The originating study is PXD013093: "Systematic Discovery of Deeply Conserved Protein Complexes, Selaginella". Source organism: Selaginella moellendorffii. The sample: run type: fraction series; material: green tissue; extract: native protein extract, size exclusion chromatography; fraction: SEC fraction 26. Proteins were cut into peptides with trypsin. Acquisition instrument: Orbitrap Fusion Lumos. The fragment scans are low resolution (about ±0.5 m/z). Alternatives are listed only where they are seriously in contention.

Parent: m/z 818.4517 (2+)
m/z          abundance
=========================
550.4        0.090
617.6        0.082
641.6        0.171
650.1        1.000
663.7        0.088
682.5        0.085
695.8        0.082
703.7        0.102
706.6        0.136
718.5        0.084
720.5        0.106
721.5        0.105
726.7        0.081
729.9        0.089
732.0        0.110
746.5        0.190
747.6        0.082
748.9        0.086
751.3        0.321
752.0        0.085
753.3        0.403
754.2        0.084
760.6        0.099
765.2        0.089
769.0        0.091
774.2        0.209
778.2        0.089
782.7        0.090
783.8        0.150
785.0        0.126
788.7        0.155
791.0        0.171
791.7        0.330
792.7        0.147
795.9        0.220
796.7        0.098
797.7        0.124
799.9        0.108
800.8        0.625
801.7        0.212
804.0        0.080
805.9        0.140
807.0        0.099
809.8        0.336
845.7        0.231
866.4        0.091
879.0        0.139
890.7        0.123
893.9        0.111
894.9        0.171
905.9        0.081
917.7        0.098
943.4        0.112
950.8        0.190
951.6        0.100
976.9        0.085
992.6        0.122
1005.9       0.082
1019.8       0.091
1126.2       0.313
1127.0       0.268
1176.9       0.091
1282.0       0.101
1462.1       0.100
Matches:
* [-17.0265]-QLLPENIVESELLR	90%
Mods: cyclisation to pyroglutamate on the N-terminus
Precursor error: +0.6 ppm
Intensity explained: 28%
From protein: S-formylglutathione hydrolase (SELMODRAFT_151094, D8RYN9)
Neutral mass: 1634.889 Da
Annotation: y5 at 617.6, y6 at 746.5, y7 at 845.7, y11++ at 650.1, y12++ at 706.6, b7 at 791.7, b8 at 890.7, b9 at 1019.8, b13 at 1462.1, prec-H2O++ at 809.8, y6 isotope at 747.6, b7 isotope at 792.7